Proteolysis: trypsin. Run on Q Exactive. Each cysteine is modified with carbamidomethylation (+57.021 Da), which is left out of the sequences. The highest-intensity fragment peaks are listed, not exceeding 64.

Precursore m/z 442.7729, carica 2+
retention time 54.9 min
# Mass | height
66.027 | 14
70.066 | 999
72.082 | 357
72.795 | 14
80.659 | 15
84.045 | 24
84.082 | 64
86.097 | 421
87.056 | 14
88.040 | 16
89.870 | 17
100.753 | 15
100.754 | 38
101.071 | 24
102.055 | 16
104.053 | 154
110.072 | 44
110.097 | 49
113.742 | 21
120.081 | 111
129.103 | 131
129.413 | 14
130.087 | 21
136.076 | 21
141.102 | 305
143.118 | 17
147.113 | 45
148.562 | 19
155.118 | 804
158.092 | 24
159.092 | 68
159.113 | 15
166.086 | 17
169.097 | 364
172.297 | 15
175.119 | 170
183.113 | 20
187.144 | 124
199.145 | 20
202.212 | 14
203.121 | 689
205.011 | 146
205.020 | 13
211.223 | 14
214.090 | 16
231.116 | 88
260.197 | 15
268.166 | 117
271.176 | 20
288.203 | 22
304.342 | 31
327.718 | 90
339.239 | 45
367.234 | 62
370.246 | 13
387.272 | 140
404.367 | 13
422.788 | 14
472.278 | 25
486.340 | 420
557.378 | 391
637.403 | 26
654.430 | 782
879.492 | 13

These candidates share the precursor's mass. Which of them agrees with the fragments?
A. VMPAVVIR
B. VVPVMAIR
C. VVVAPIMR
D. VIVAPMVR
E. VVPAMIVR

VMPAVVIR, candidate A. Counting the matched b and y ions gives 8 for A, 3 for B, 2 for C, 1 for D and 4 for E.

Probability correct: 99%
Labelled peaks: y1 (175.12), y2 (288.20), y3 (387.27), y4 (486.34), y5 (557.38), y6 (654.43), y6(2+) (327.72), b2 (231.12), y1-NH3 (158.09), y2-NH3 (271.18), y3-NH3 (370.25), y6-NH3 (637.40), a2 (203.12), int PA-CO (141.10), int PA (169.10), int VV (199.15), int PAV (268.17), int PAVV (367.23), imm. P (70.07), imm. V (72.08), imm. L/I (86.10), imm. M (104.05)